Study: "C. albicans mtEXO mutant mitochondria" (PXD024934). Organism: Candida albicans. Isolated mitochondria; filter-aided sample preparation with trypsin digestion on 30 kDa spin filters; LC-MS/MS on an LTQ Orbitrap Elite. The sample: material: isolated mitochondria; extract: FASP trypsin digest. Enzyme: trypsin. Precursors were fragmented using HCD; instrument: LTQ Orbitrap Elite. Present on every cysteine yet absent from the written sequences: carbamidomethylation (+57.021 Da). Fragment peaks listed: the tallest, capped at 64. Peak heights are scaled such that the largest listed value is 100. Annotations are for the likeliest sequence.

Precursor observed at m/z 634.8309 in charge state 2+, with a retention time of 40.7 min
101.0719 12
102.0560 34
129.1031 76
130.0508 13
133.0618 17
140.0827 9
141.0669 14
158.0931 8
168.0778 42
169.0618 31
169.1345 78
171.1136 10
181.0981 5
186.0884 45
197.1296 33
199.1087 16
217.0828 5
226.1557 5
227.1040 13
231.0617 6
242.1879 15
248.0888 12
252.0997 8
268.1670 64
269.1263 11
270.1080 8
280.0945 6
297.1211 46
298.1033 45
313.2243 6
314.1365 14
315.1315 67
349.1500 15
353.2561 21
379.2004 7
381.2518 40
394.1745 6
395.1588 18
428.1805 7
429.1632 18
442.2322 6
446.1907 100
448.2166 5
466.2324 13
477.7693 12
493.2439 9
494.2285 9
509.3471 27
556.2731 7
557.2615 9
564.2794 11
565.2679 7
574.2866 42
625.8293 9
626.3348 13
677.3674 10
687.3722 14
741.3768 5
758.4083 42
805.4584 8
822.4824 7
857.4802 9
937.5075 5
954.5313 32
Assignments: 446.1907 (y4); 169.1345 (int PV-CO); 315.1315 (b3); 268.1670 (int PVA); 297.1211 (b3-H2O); 298.1033 (b3-NH3); 186.0884 (b2); 168.0778 (b2-H2O); 758.4083 (y7); 574.2866 (y5); 381.2518 (int PVAL); 102.0560 (immonium E); 197.1296 (int PV); 954.5313 (y9); 169.0618 (b2-NH3); 509.3471 (int PVALK); 429.1632 (y4-NH3); 395.1588 (b4-NH3); 133.0618 (y1); 199.1087 (int PT); 242.1879 (int LK); 687.3722 (y6); 314.1365 (int PTD); 227.1040 (int EP); 248.0888 (y2); 477.7693 (y9^2); 101.0719 (a1); 564.2794 (b6-H2O); 171.1136 (int VA); 677.3674 (b7-H2O); 557.2615 (y5-NH3); 857.4802 (y8); 493.2439 (b5-H2O); 494.2285 (b5-NH3); 625.8293 (prec-H2O^2); 158.0931 (a2); 805.4584 (b8-H2O); 428.1805 (y4-H2O); 565.2679 (b6-NH3); 556.2731 (y5-H2O); 231.0617 (y2-NH3); 442.2322 (int KPTD); 394.1745 (b4-H2O); 313.2243 (int ALK); 937.5075 (y9-NH3); 181.0981 (int PT-H2O); 217.0828 (int TD); 226.1557 (int KP); 741.3768 (y7-NH3)
Candidate peptides: {"QGEPVALKPTDN": "high"}
Modified residues: none; Formula: C54H89N15O20; Calculated mass: 1267.6408 Da; Precursor error: +5.1 ppm; Matched intensity: 83%; Cleavages seen: 9 of 11; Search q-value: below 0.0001; Species: Candida albicans; Precursor neutral mass: 1267.647 Da